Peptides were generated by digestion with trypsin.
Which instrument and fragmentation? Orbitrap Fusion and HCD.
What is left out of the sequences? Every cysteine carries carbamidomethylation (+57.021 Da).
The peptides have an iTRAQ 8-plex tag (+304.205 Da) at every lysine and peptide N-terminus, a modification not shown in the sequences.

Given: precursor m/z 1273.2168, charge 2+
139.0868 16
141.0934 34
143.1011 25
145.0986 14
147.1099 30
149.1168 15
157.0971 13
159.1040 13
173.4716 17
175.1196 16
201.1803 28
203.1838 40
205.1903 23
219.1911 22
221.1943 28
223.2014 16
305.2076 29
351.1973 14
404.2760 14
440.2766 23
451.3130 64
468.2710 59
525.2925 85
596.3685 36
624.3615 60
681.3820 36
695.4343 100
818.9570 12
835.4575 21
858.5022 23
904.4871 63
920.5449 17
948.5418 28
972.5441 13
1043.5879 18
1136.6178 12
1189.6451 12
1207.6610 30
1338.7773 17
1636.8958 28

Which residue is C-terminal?
The residue is lysine (K).

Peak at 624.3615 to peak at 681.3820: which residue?
The gap equals 57.0205 and corresponds to glycine (G), which has a residue mass of 57.0215.

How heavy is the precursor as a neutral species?
In daltons, 2544.419, from (m/z − 1.00728) × 2.

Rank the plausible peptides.
YGVGPGITSAPVVANYPFK
Estimated confidence: very strong, 99%

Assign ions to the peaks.
157.0971 internal GV, 440.2766 a_1, 451.3130 y_1, 468.2710 b_1, 525.2925 b_2, 596.3685 a_3, 624.3615 b_3, 681.3820 b_4, 695.4343 y_3, 835.4575 b_6, 858.5022 y_4, 920.5449 a_7, 948.5418 b_7, 972.5441 y_5, 1043.5879 y_6, 1136.6178 b_9, 1189.6451 b_10-H2O, 1207.6610 b_10, 1338.7773 y_9

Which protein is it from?
Titin (A0A480SN35), residues 16014 to 16032; number of other genes with the same peptide: 19.

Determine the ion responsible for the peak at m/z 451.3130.
The signal at m/z 451.3130 is annotated y_1: the last residue (K), charge 1+.